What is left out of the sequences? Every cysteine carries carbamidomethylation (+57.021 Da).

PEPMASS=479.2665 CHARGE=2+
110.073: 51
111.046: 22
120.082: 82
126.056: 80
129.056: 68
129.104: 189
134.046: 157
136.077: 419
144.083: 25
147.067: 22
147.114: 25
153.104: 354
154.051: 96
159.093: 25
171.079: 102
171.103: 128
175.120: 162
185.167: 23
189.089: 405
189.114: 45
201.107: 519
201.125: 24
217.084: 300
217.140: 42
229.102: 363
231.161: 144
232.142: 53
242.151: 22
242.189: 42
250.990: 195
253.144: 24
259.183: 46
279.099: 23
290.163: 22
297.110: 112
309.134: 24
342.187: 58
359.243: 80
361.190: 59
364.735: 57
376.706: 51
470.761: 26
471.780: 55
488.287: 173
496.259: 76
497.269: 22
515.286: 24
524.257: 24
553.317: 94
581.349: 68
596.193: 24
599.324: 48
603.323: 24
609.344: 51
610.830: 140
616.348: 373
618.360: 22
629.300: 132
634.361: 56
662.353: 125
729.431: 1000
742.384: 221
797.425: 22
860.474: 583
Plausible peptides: {"PMLQEAIR": "near certain"}
Modifications: none | Formula: C41H72N12O12S | Calculated monoisotopic mass: 956.5113 Da | Error: +7.4 ppm | Intensity explained: 42% | Protein match: Baculoviral IAP repeat-containing protein 8 (BIRC8, Q96P09) | Protein positions: 113-120 | Organism: Homo sapiens | Neutral mass: 956.518 Da
What each peak is:
y6: 729.43
y7: 860.47
a2: 201.11
y5: 616.35
b2: 229.10
y4: 488.29
y1: 175.12
y3: 359.24
b3: 342.19
y5-NH3: 599.32
internal LQ: 242.15

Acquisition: Material from Homo sapiens was analysed. Method used for fragmentation: HCD.